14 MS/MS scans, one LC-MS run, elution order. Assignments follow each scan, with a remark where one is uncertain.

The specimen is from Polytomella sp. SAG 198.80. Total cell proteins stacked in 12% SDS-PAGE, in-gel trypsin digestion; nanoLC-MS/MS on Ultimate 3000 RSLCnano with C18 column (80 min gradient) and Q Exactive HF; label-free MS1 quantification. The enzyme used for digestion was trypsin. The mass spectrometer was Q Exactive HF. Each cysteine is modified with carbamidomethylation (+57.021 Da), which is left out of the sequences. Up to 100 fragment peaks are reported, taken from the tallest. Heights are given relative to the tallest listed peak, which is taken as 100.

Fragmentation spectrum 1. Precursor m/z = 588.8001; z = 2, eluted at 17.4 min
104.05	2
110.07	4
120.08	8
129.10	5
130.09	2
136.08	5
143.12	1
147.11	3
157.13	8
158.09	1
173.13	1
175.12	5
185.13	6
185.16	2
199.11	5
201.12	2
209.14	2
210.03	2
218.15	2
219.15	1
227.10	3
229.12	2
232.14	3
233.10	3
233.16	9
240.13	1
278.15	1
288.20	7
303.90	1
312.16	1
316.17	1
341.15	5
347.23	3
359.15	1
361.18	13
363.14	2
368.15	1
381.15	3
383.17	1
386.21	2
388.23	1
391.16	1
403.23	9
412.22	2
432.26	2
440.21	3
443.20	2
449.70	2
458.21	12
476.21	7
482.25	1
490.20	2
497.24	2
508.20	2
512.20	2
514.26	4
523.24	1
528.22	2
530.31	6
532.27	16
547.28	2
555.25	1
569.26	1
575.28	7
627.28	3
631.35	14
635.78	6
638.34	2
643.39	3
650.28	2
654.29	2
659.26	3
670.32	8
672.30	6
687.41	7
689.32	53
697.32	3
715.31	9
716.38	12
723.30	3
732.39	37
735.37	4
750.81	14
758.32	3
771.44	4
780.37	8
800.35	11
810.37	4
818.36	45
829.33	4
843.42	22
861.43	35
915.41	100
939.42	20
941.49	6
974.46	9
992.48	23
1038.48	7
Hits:
1. ALMETVEANAK - 99%
Calculated mass: 1175.5856 Da; Protein match: Proteasome subunit alpha type (PPAR00522_LOCUS1195, A0A7S0Y9V0)
Assignments: 732.39 = y7 | 861.43 = y8 | 992.48 = y9 | 843.42 = y8-H2O | 532.27 = y5 | 631.35 = y6 | 403.23 = y4 | 974.46 = y9-H2O | 157.13 = a2 | 185.13 = b2 | 129.10 = y1-H2O | 514.26 = y5-H2O | 147.11 = y1 | 201.12 = y2-NH3 | 218.15 = y2 | 386.21 = y4-NH3 | 130.09 = y1-NH3 | 104.05 = immonium M | 316.17 = b3

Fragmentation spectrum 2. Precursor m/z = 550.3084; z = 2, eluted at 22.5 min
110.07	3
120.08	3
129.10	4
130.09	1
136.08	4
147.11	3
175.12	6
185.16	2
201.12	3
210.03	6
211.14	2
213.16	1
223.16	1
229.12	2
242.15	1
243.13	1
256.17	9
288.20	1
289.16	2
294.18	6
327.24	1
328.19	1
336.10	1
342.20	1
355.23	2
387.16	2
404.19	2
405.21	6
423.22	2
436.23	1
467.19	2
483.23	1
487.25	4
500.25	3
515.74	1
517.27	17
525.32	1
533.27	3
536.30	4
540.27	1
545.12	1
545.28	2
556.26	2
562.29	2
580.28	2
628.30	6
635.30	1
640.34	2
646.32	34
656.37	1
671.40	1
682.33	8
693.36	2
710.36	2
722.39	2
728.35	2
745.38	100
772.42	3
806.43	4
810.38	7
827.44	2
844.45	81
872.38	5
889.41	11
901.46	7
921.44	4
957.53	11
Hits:
1. LAAVVIADDGR - 80%
2. other - 20%
Assignments: 745.38 = y7 | 844.45 = y8 | 646.32 = y6 | 256.17 = b3 | 175.12 = y1 | 628.30 = y6-H2O | 185.16 = int(VI-CO) | 355.23 = b4 | 728.35 = y7-NH3 | 213.16 = int(VI) | 327.24 = a4 | 242.15 = int(AAV)

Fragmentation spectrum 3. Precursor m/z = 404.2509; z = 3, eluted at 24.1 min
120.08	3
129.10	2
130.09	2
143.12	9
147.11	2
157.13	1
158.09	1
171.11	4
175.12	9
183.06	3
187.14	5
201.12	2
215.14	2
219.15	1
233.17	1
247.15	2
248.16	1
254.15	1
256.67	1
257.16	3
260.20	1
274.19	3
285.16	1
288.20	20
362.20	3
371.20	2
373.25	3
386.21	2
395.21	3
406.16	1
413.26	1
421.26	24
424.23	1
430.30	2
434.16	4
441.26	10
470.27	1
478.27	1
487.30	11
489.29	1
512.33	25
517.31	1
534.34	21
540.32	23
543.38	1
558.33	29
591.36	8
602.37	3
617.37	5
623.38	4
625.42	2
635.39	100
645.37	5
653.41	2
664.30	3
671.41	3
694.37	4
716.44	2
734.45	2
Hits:
1. GRLNVLANVVR - 99%
Calculated mass: 1209.7306 Da; Protein match: 2-oxoglutarate dehydrogenase, mitochondrial (PPAR00522_LOCUS21743, A0A7S0YTI5)
Assignments: 558.33 = y5 | 512.33 = a5 | 540.32 = b5 | 487.30 = y4 | 441.26 = b4 | 175.12 = y1 | 671.41 = y6 | 257.16 = y2-NH3 | 274.19 = y2 | 373.25 = y3 | 653.41 = b6 | 625.42 = a6 | 285.16 = int(ANV) | 413.26 = a4 | 158.09 = y1-NH3 | 424.23 = b4-NH3 | 470.27 = y4-NH3

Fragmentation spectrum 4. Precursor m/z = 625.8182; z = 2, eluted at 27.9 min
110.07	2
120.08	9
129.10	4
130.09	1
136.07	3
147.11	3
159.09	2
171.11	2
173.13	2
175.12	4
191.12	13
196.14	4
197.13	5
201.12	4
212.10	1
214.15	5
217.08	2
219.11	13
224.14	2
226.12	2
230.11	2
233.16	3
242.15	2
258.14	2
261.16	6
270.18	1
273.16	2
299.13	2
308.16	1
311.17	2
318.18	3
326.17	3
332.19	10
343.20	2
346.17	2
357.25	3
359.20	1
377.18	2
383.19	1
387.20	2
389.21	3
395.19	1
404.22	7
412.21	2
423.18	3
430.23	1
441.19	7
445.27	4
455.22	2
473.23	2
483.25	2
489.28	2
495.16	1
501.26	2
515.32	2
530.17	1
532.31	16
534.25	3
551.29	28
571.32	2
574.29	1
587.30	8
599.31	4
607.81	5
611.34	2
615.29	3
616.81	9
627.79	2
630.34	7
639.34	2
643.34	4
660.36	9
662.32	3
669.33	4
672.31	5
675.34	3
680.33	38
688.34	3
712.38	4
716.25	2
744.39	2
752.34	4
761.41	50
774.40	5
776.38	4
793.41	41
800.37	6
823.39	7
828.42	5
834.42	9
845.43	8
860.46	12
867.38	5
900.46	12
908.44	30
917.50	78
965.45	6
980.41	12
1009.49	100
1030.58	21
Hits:
1. QLTDLEFGTAR - 99%
Calculated mass: 1249.6303 Da; Protein match: SAC domain-containing protein (PPAR00522_LOCUS1288, A0A7S0URE1)
Assignments: 1009.49 = y9 | 793.41 = y7 | 680.33 = y6 | 908.44 = y8 | 551.29 = y5 | 120.08 = immonium F | 616.81 = precursor-H2O^2 | 404.22 = y4 | 441.19 = b4-NH3 | 214.15 = a2 | 175.12 = y1 | 776.38 = y7-NH3 | 326.17 = b3-NH3 | 662.32 = y6-H2O | 242.15 = b2 | 230.11 = int(GTA) | 224.14 = b2-H2O | 387.20 = y4-NH3 | 343.20 = b3 | 212.10 = int(GTA-H2O)

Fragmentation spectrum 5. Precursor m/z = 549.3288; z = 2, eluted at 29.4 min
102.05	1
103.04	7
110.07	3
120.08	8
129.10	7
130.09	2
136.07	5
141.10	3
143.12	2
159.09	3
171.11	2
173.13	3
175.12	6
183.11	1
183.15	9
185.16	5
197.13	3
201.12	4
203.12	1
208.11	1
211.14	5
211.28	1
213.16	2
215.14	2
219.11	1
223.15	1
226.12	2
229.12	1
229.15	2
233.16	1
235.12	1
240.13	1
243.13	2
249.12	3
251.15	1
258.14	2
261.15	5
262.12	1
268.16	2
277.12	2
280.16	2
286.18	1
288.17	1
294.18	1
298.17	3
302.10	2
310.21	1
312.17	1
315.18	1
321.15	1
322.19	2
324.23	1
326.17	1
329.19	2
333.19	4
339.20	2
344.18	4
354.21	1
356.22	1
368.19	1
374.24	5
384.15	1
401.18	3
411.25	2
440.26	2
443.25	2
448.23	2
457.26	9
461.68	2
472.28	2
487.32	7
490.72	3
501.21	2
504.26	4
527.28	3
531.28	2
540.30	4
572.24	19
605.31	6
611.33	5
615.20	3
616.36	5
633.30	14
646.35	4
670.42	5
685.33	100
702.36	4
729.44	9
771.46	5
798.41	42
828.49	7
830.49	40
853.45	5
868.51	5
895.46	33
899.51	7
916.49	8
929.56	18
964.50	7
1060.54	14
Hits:
1. APVTLELINK - 99%
Calculated mass: 1096.6492 Da; Protein match: Peroxisomal biogenesis factor 11 (PPAR00522_LOCUS13020, A0A7S0YFR0)
Assignments: 830.49 = y7 | 929.56 = y8 | 729.44 = y6 | 487.32 = y4 | 129.10 = y1-H2O | 374.24 = y3 | 616.36 = y5 | 611.33 = b6 | 261.15 = y2 | 141.10 = a2 | 130.09 = y1-NH3 | 268.16 = b3 | 356.22 = y6-H2O^2 | 102.05 = immonium E

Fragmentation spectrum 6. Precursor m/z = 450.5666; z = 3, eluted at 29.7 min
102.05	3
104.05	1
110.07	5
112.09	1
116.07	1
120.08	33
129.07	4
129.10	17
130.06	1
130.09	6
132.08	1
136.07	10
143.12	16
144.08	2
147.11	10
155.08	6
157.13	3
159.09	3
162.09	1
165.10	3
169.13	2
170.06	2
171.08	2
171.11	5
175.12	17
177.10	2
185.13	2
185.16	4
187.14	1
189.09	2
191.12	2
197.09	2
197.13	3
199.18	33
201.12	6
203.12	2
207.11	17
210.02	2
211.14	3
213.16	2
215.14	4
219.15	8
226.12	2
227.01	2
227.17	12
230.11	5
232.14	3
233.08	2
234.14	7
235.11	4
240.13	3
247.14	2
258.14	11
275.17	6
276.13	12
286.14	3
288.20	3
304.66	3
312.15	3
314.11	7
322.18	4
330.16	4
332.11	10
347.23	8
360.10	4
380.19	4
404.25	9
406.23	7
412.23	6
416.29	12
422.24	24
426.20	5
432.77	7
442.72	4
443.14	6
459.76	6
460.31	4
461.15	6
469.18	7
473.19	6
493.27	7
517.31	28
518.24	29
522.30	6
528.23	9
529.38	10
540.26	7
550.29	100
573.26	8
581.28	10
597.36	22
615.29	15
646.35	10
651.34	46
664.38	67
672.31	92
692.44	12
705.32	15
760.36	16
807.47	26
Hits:
1. LLTDDEIGAFQK - 99%
Calculated mass: 1348.6874 Da; Protein match: Isocitrate lyase (PPAR00522_LOCUS6381, A0A7S0YDB3)
Assignments: 550.29 = y5 | 199.18 = a2 | 120.08 = immonium F | 422.24 = y3 | 129.10 = y1-H2O | 276.13 = int(GAF) | 227.17 = b2 | 258.14 = y2-NH3 | 646.35 = y6-NH3 | 147.11 = y1 | 332.11 = int(TDD) | 540.26 = b5-H2O | 493.27 = y4 | 473.19 = int(DDEI) | 130.09 = y1-NH3 | 461.15 = int(TDDE) | 275.17 = y2 | 360.10 = int(DDE) | 102.05 = immonium E | 247.14 = y4^2

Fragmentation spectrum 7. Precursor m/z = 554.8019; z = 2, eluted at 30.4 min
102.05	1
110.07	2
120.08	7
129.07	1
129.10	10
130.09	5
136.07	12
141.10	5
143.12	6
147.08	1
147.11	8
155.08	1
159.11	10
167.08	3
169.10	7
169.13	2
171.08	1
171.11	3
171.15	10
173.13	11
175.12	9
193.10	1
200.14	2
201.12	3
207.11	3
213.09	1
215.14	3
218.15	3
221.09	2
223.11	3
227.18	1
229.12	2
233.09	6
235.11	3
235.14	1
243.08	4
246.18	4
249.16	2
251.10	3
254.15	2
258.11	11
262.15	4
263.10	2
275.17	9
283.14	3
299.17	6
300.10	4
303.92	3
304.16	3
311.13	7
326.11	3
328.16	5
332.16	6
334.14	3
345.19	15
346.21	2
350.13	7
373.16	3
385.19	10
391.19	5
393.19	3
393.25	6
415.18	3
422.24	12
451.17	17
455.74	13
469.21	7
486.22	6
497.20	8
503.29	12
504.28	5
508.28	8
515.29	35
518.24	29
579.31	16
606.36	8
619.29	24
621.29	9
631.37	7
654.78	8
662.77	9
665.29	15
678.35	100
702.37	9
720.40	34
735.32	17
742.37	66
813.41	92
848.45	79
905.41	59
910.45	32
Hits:
1. SSTINALFGAK - 90%
Calculated mass: 1107.5924 Da; Protein match: G domain-containing protein (PPAR00522_LOCUS21345, A0A7S0YSZ5)
Assignments: 720.40 = y7 | 422.24 = y4 | 129.10 = y1-H2O | 275.17 = y3 | 147.11 = y1 | 606.36 = y6 | 120.08 = immonium F | 130.09 = y1-NH3 | 201.12 = y2-NH3 | 218.15 = y2 | 200.14 = y2-H2O | 147.08 = a2

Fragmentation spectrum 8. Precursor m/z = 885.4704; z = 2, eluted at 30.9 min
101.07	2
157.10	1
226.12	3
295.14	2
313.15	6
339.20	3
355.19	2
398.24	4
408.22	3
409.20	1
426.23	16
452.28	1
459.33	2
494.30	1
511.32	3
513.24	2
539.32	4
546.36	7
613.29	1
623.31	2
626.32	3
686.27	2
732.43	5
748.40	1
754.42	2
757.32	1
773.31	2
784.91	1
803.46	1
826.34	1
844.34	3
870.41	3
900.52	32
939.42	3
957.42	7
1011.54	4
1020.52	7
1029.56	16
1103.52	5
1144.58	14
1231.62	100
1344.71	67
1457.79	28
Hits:
1. SPQLISDEPAWSALKK - 99%
Calculated mass: 1768.9359 Da
Assignments: 1231.62 = y11 | 1344.71 = y12 | 900.52 = y8 | 1457.79 = y13 | 426.23 = b4 | 1029.56 = y9 | 1144.58 = y10 | 546.36 = y5 | 313.15 = b3 | 732.43 = y6 | 398.24 = a4 | 539.32 = b5 | 626.32 = int(PAWSAL) | 870.41 = b8 | 408.22 = b4-H2O | 339.20 = int(PQL) | 226.12 = int(PQ) | 511.32 = a5 | 513.24 = int(PAWSA) | 101.07 = immonium Q | 295.14 = b3-H2O | 459.33 = y4 | 784.91 = y14-NH3^2 | 157.10 = a2 | 409.20 = b4-NH3

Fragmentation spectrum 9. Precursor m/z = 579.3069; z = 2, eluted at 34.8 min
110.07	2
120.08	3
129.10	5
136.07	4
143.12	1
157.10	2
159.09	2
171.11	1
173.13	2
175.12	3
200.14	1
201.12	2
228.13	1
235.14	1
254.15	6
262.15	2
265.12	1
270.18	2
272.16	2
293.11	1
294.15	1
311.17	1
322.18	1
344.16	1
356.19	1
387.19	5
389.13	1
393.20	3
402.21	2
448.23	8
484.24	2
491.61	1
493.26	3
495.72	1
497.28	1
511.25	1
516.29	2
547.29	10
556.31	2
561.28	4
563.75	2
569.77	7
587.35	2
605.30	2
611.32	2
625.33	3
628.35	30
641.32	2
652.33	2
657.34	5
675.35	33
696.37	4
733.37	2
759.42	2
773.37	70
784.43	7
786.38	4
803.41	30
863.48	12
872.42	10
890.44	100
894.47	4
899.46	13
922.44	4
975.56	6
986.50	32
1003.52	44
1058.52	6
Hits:
1. GTILPCMLPR - 90%
Calculated mass: 1156.6097 Da; Protein match: hydroxymethylbilane synthase (PPAR00522_LOCUS5837, A0A7S0UVE4)
Assignments: 773.37 = b7 | 254.15 = b3-H2O | 387.19 = y6^2 | 175.12 = y1 | 516.29 = y4 | 272.16 = b3

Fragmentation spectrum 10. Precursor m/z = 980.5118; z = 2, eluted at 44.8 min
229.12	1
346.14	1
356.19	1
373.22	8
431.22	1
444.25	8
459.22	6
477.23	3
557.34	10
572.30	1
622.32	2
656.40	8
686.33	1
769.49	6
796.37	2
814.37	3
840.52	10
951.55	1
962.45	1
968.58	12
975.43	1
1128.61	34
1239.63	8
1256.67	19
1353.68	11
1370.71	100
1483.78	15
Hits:
1. LDFTINQCQALVLAPTR - 99%
Calculated mass: 1959.0248 Da; Protein match: RNA helicase (PPAR00522_LOCUS20516, A0A7S0VIB7)
Assignments: 1370.71 = y12 | 1128.61 = y10 | 1256.67 = y11 | 1483.78 = y13 | 968.58 = y9 | 1353.68 = y12-NH3 | 840.52 = y8 | 557.34 = y5 | 373.22 = y3 | 656.40 = y6 | 444.25 = y4 | 459.22 = b4-H2O | 769.49 = y7 | 477.23 = b4 | 356.19 = y3-NH3 | 951.55 = y9-NH3 | 572.30 = b5-H2O | 229.12 = b2

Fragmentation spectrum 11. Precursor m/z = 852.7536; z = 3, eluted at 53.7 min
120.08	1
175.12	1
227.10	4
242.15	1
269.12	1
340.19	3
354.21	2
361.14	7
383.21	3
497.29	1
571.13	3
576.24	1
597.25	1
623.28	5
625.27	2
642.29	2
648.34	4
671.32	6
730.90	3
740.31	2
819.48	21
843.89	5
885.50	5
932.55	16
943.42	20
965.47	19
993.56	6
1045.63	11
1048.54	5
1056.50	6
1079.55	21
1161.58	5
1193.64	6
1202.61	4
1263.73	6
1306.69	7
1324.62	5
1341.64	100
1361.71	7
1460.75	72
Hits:
1. MDNFLAAIPEIPSTLGSTAEDAHR - 60%
2. other - 40%
Assignments: 1341.64 = y13 | 943.42 = y9 | 671.32 = y13^2 | 1056.50 = y10 | 1324.62 = y13-NH3 | 340.19 = int(IPE) | 383.21 = y3 | 175.12 = y1 | 120.08 = immonium F

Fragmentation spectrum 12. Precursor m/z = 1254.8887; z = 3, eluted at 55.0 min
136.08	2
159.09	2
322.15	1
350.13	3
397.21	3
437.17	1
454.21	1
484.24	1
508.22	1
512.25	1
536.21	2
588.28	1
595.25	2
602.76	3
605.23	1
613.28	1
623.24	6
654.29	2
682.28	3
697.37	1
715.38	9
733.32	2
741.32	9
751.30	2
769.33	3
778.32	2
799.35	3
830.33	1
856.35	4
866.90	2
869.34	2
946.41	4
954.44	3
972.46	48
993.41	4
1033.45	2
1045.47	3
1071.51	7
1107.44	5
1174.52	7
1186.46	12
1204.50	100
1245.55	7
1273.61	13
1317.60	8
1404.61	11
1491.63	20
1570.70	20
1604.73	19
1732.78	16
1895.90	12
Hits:
1. ADYWSPGIESEGEFVEAYGALSSIPNHDGTECFK - 90%
Calculated mass: 3761.6468 Da; Protein match: 1,4-alpha-glucan branching enzyme (PPAR00522_LOCUS14959, A0A7S0YKA0)
Assignments: 1204.50 = y10 | 1570.70 = y29^2 | 1491.63 = y13 | 1604.73 = y14 | 1732.78 = y16 | 1404.61 = y12 | 741.32 = y6 | 1317.60 = y11 | 623.24 = b5 | 1107.44 = y9 | 993.41 = y8 | 856.35 = y7 | 350.13 = b3 | 602.76 = y10^2 | 397.21 = int(PGIE) | 536.21 = b4 | 595.25 = a5 | 136.08 = immonium Y | 159.09 = immonium W | 866.90 = y16^2 | 613.28 = int(PGIESE) | 454.21 = y3 | 484.24 = int(PGIES) | 508.22 = a4 | 605.23 = b5-H2O

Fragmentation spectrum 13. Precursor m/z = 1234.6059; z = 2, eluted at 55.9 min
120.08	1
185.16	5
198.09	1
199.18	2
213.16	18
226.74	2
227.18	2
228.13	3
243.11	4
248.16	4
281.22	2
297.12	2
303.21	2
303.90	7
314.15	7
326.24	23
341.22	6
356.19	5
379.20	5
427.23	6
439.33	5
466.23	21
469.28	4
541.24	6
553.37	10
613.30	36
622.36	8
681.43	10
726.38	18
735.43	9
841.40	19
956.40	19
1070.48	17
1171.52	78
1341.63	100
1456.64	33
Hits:
1. IVILNQAMEDGLTNDDIFSMTK - 99%
Calculated mass: 2467.1975 Da; Protein match: Carbamoyl phosphate synthase arginine-specific large chain, chloroplastic (PPAR00522_LOCUS9383, A0A7S0YCQ4)
Assignments: 1341.63 = y12 | 1171.52 = y10 | 613.30 = y5 | 1456.64 = y13 | 326.24 = b3 | 466.23 = y4 | 841.40 = y7 | 213.16 = b2 | 726.38 = y6 | 1070.48 = y9 | 681.43 = b6 | 553.37 = b5 | 735.43 = b7-NH3 | 314.15 = int(NQA) | 427.23 = int(LNQA) | 341.22 = int(ILN) | 379.20 = y3 | 439.33 = b4 | 356.19 = int(LNQ) | 185.16 = a2 | 469.28 = int(ILNQ) | 243.11 = int(NQ) | 248.16 = y2 | 228.13 = int(LN) | 199.18 = int(IL-CO) | 227.18 = int(IL) | 120.08 = immonium F

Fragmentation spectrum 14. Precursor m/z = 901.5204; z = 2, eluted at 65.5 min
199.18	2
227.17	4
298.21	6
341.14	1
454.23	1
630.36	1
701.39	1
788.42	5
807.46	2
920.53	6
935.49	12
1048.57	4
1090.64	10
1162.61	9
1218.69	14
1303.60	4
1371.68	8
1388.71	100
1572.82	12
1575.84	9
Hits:
1. IISNGVQGILFSVLWR - 90%
Calculated mass: 1801.0250 Da; Protein match: Mitochondrial carrier protein (PPAR00522_LOCUS7748, A0A7S0UTU9)
Assignments: 1218.69 = y10 | 1090.64 = y9 | 1575.84 = y14 | 920.53 = y7 | 788.42 = y14^2 | 227.17 = b2 | 199.18 = a2 | 807.46 = y6
Probable co-eluting peptide: IIALPENIFSALLNDR (2+), giving 298.21 = b3 | 630.36 = y5 | 701.39 = y6 | 935.49 = y8 | 1048.57 = y9 | 1162.61 = y10 | 1388.71 = y12 | 1572.82 = y14